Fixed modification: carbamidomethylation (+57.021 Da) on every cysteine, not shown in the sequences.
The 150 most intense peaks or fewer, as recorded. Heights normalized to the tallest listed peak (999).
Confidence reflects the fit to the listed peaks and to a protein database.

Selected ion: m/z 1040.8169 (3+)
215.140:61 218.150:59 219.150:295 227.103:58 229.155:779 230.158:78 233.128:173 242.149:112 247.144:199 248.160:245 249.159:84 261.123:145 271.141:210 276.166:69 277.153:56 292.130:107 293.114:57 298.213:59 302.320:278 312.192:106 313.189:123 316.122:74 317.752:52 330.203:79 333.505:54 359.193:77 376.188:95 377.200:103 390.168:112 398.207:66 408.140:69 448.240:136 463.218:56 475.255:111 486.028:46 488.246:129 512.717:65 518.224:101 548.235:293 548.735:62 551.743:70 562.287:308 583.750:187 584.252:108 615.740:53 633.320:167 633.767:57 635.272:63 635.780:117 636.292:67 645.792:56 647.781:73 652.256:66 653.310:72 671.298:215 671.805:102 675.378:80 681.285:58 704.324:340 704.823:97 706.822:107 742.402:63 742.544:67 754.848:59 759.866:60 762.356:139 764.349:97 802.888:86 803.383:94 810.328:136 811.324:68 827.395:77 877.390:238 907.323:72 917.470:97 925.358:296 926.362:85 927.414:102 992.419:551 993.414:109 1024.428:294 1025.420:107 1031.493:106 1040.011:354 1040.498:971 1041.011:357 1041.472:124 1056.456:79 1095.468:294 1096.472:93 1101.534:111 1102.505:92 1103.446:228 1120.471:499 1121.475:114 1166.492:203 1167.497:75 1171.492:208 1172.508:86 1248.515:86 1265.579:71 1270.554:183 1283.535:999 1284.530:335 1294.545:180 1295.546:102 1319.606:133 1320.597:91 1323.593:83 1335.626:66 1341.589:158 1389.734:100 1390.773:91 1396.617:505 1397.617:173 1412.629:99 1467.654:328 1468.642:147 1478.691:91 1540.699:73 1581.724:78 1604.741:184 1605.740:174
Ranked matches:
1) FVPYEQYEDVAAQLAIYQDDEANAETK (confidence 0.99)
Modified residues: none
Calculated monoisotopic mass: 3119.4248 Da
Precursor error: +1.3 ppm
Bond coverage: 22 of 26
Source protein: Chromosome segregation protein SMC/ spindle pole protein (QR46_3938, A0A132NPS5)
Protein positions: 192-218
Residues the ladder does not order: F1-V2, P3-E5, T26-K27
Fragment assignments:
- y2, 248.16
- y3, 377.20
- y4, 448.24
- y5, 562.29
- y6, 633.32
- y7, 762.36
- y8, 877.39
- y9, 992.42
- y10, 1120.47
- y11, 1283.54
- y12, 1396.62
- y13, 1467.65
- b2, 247.14
- b5, 636.29
- b6, 764.35
- b7, 927.41
- b8, 1056.46
- b9, 1171.49
- b10, 1270.55
- b11, 1341.59
- b12, 1412.63
- b13, 1540.70
- y3-H2O, 359.19
- y10-NH3, 1103.45
- y10-H2O++, 551.74
- y11-NH3++, 633.77
- y26-NH3++, 1478.69
- b11-H2O, 1323.59
- a2, 219.15
- internal-PY-CO, 233.13
- internal-QL, 242.15
- internal-IY-CO, 249.16
- internal-PY, 261.12
- internal-AAQ, 271.14
- internal-IY, 277.15
- internal-QY, 292.13
- internal-YE, 293.11
- internal-LAI, 298.21
- internal-PYE, 390.17
- internal-YED, 408.14
- internal-PYEQ, 518.22
- internal-PYEQY, 681.29
- internal-PYEQYE, 810.33
- y9 M+1, 993.41
- y10 M+1, 1121.48
- y11 M+1, 1284.53
- y12 M+1, 1397.62

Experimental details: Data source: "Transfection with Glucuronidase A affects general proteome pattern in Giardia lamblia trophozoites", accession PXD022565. The sample was prepared from Giardia duodenalis assemblage B. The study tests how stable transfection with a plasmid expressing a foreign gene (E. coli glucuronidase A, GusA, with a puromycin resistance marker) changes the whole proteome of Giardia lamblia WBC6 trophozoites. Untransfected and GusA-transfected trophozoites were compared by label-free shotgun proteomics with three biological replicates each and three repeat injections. Conditions of this sample: strain: WBC6; material: trophozoites; genotype: wild type (untransfected); medium: modified TYI-S-33. The digesting enzyme was trypsin. The measurements used Q Exactive HF as the mass spectrometer and HCD for fragmentation.